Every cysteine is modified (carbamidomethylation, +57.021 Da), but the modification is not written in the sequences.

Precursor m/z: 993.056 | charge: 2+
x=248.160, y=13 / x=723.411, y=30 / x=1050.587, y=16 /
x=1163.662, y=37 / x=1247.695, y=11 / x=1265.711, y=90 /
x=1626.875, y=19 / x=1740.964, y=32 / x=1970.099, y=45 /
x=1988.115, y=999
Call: RQPESPLQLLTPTYITK (60%) / none of these (40%)
Annotated peaks: y2 at 248.160

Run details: Species sampled: Mus musculus. Digestion was done with trypsin. MS used: Orbitrap Fusion Lumos. The software merged each recognised isotope cluster into one peak at charge 1.